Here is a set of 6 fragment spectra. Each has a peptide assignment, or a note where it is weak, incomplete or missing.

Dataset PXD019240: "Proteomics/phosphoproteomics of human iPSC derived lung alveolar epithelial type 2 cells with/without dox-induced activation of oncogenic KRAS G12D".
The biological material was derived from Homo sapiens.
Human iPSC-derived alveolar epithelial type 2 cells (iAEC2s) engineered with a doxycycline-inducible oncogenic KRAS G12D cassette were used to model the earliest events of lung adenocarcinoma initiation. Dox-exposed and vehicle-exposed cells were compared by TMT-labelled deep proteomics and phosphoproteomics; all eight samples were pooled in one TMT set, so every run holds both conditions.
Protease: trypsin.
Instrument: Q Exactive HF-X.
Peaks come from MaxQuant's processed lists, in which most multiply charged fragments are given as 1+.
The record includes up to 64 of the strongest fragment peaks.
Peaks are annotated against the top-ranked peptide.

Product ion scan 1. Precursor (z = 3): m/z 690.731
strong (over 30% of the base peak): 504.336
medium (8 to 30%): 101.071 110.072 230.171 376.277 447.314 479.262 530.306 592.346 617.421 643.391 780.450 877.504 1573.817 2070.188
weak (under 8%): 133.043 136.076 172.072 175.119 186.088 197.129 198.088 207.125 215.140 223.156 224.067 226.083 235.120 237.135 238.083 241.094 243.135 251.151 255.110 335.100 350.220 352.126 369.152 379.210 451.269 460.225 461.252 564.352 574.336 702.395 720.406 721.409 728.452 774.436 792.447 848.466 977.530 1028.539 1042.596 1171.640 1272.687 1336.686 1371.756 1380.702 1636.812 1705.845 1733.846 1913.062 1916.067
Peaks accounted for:
110.072 immonium H
230.171 whole tag
376.277 y1
460.225 b2
774.436 b10-H2O²⁺
2070.188 parent
Possible sequences: {"[TMT6plex]-DDVGK[TMT6plex]NVHELEK[TMT6plex]": "60%"}

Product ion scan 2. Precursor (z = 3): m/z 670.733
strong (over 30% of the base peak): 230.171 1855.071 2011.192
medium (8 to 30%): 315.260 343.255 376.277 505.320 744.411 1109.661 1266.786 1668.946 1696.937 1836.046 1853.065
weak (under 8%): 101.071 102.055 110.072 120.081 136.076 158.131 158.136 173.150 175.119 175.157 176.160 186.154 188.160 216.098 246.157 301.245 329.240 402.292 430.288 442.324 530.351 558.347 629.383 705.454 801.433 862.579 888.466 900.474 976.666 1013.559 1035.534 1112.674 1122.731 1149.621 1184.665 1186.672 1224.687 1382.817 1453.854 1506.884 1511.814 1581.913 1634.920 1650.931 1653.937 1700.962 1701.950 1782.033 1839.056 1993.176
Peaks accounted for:
101.071 immonium Q
102.055 immonium E
120.081 immonium F
230.171 whole tag
315.260 a1
343.255 b1
376.277 y1
402.292 a2
430.288 b2
505.320 y2
530.351 a3
558.347 b3
629.383 b4
705.454 internal SFLK[TMT6plex]
744.411 b5
801.433 b6
862.579 y3
888.466 b7
1035.534 b8
1122.731 y5
1266.786 y7
1634.920 b11
Possible sequences: {"[TMT6plex]-LSQADGSFLK[TMT6plex]EK[TMT6plex]": "99%"}
Cleavages seen: 11 of 11; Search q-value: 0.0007

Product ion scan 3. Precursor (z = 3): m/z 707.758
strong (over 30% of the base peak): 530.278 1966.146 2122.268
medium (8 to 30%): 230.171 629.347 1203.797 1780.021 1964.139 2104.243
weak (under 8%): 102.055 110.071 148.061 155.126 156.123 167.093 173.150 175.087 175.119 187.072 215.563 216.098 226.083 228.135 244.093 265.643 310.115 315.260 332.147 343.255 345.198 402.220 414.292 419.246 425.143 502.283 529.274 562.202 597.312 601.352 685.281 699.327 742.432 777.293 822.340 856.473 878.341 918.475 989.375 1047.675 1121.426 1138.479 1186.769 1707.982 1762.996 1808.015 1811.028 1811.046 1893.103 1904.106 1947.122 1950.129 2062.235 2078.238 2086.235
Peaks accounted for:
175.119 y1
230.171 whole tag
315.260 a1
343.255 b1
414.292 b2
918.475 b8
1186.769 y7-NH3
1203.797 y7
1707.982 y13
Possible sequences: {"[TMT6plex]-LAGTSGSDK[TMT6plex]GLSGK[TMT6plex]R": "90%"}
Cleavages seen: 4 of 14; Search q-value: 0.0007

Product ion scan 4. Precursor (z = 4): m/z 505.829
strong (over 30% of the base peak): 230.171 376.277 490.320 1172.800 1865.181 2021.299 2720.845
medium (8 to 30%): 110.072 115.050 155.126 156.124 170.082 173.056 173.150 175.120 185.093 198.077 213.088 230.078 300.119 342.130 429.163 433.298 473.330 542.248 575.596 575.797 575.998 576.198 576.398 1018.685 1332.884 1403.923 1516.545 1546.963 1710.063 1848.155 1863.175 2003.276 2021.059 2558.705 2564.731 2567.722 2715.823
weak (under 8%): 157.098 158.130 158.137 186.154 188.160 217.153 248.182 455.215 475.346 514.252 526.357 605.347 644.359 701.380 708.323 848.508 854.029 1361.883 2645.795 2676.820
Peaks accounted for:
230.171 whole tag
376.277 y1
475.346 y2
848.508 y6
1172.800 b4
Possible sequences: {"[TMT6plex]-LK[TMT6plex]K[TMT6plex]DTSANVK[TMT6plex]": "90%"}
Cleavages seen: 3 of 9; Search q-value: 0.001

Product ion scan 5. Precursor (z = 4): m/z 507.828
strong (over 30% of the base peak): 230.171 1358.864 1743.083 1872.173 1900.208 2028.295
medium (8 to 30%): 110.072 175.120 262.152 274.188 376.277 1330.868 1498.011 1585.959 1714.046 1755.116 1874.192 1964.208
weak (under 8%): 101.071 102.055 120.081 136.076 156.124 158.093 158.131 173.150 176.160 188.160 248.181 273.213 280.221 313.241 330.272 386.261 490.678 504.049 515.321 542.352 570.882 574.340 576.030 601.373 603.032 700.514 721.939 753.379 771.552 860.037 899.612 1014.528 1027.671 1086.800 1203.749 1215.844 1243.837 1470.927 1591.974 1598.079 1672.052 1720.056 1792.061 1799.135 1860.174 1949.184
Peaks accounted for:
101.071 immonium Q
102.055 immonium E
158.093 y1-NH3
175.120 y1
230.171 whole tag
274.188 y2
570.882 b6²⁺
700.514 b2
771.552 b3
899.612 b4
1027.671 b5
1498.011 b7
1755.116 b9
2028.295 parent
Possible sequences: {"[TMT6plex]-K[TMT6plex]LAQQIK[TMT6plex]QEVR": "90%"}
Cleavages seen: 8 of 10; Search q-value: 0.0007

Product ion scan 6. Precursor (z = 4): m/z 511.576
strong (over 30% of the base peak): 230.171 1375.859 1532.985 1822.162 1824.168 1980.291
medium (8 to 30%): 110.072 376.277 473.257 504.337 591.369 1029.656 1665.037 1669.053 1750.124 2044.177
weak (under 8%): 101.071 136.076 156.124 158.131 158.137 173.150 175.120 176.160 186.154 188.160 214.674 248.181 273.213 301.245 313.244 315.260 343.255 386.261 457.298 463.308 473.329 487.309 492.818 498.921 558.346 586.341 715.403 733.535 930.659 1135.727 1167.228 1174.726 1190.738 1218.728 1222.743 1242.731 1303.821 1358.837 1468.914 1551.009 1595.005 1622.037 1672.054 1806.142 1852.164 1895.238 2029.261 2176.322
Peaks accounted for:
101.071 immonium Q
230.171 whole tag
376.277 y1
733.535 y2
Possible sequences: {"[TMT6plex]-STIK[TMT6plex]FQM[Oxidation]K[TMT6plex]K[TMT6plex]": "55%"}